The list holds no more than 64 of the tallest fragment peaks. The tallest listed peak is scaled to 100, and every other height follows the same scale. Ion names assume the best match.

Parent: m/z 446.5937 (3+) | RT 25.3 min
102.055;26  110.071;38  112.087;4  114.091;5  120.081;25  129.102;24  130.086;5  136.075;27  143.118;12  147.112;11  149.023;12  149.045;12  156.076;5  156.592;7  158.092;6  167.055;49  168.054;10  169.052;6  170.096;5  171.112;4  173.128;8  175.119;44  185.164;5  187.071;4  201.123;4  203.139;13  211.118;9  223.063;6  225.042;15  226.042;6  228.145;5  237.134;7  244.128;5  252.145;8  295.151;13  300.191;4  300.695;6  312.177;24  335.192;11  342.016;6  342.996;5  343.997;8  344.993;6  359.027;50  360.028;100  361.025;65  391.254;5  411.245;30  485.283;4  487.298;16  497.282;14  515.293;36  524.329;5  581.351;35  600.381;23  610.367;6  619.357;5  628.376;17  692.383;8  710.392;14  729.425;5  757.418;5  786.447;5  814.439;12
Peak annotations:
y1 175.12
Imm-H 110.07
b5 515.29
y5 581.35
y3 411.25
Imm-E 102.06
y2 312.18
a6 600.38
b6 628.38
a5 487.30
b5-H2O 497.28
y6 710.39
y2-NH3 295.15
b8 814.44
b2-NH3 211.12
y6-H2O 692.38
y2²⁺ 156.59
y1-NH3 158.09
b6-H2O 610.37
b2 228.15
y4 524.33
a7 729.43
b7 757.42
a8 786.45
Imm-R-NH3 112.09
Candidate: ARLSSLEGLVHR
Posterior probability: 0.99
Mods: none | Chemical formula: C57H100N20O17 | Theoretical neutral mass: 1336.7575 Da | Explained intensity: 42% | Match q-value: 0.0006 | Protein match: Myocilin (MYOC, F6QKR7) | Observed mass: 1336.759 Da

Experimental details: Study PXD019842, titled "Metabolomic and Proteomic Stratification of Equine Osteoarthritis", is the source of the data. Organism: Equus caballus. Recorded for this sample: material: synovial fluid; extract: ProteoMiner depleted. Digested with trypsin. The instrument used was Q Exactive.